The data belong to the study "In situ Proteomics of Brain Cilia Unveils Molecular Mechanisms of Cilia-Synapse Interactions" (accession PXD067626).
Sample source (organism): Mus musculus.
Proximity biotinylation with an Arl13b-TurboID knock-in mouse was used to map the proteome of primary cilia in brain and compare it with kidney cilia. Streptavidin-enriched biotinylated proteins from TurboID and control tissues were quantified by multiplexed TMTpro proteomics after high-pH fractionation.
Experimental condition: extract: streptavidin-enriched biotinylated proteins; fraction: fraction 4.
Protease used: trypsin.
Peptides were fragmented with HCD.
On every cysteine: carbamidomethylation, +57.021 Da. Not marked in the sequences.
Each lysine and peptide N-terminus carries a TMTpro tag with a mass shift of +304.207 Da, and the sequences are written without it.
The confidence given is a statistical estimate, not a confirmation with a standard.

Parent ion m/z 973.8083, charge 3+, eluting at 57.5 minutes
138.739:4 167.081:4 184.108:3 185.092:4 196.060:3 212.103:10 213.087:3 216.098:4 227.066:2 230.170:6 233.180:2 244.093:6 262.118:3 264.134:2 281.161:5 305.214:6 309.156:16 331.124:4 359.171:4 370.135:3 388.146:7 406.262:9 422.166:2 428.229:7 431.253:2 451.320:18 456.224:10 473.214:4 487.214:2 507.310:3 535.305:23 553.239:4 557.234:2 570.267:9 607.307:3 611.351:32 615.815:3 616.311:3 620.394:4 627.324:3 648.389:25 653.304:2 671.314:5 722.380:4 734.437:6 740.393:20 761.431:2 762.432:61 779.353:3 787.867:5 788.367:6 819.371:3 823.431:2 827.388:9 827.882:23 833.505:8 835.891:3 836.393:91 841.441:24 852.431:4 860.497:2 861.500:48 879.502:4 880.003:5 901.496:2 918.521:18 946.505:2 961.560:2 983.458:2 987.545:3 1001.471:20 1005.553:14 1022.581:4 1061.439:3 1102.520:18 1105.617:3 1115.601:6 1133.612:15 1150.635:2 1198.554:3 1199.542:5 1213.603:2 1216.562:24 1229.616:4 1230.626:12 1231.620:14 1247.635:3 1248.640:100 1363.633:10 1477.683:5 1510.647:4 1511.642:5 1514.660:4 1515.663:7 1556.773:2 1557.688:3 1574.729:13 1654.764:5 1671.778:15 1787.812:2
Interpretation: TELNVGSQDPPNFNTCTECK - 99%
Modified residues: only the fixed ones | Elemental formula: C110[13C]14H197N29[15N]4O43S2 | Explained intensity: 86% | Bond coverage: 19 of 19 | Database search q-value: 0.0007
Ions assigned: {"int PN-CO": 184.11, "int DP-CO": 185.09, "int PN": 212.10, "int DP": 213.09, "int SQ": 216.10, "int QD": 244.09, "int NF": 262.12, "intact tag": 305.21, "int PPN": 309.16, "int SQD": 331.12, "int PNF": 359.17, "int GSQD": 388.15, "b1": 406.26, "y1": 451.32, "int PPNF": 456.22, "int PNFN": 473.21, "a2": 507.31, "b2": 535.31, "int PPNFN": 570.27, "y2": 611.35, "a3": 620.39, "b3": 648.39, "int PPNFNT": 671.31, "y3-H2O": 722.38, "a4": 734.44, "y3": 740.39, "b4": 762.43, "y10-NH3^2": 779.35, "y10^2": 787.87, "y10^2 13C": 788.37, "y4-H2O": 823.43, "y11-H2O^2": 827.39, "y11-NH3^2": 827.88, "a5": 833.51, "y11^2": 836.39, "y4": 841.44, "b5": 861.50, "b6-NH3": 901.50, "b6": 918.52, "y5-H2O": 983.46, "b7-H2O": 987.55, "y5": 1001.47, "b7": 1005.55, "y6": 1102.52, "a8": 1105.62, "b8-H2O": 1115.60, "b8": 1133.61, "y7-H2O": 1198.55, "y7-NH3": 1199.54, "y7": 1216.56, "b9-H2O": 1230.63, "b9-NH3": 1231.62, "b9": 1248.64, "y8": 1363.63, "y9": 1477.68, "y10-NH3": 1557.69, "y10": 1574.73, "y11-NH3": 1654.76, "y11": 1671.78}